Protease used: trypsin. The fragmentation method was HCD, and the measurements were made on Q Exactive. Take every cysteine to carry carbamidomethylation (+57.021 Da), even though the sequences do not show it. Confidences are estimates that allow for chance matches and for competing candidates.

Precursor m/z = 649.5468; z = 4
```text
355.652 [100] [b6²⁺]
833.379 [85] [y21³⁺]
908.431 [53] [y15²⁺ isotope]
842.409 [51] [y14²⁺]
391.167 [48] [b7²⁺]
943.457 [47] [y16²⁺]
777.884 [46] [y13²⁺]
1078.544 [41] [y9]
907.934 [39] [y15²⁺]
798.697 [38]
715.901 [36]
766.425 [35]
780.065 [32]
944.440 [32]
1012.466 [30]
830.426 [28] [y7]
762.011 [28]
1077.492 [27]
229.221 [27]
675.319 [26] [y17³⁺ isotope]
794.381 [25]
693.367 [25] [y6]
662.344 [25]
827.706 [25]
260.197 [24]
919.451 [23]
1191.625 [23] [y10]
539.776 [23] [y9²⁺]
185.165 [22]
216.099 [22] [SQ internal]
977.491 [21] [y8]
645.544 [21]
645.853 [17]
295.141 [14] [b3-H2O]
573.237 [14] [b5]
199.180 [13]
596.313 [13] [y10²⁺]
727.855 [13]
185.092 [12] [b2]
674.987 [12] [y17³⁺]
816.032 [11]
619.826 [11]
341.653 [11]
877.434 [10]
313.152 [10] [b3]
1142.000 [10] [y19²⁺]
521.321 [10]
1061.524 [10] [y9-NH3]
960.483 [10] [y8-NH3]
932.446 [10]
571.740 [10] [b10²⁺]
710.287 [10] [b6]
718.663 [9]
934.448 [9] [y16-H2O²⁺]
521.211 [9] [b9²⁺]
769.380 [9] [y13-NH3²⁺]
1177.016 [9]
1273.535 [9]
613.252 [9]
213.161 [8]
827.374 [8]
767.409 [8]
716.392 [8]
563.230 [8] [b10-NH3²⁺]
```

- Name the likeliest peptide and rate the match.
  PSQMEHAMETMMLTFHRFAGDK (confidence 0.99)

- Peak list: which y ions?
  y6, y7, y8, y9, y10, y13, y14, y15, y16, y17, y19 and y21.

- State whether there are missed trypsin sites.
  1; cleavage was missed after R17.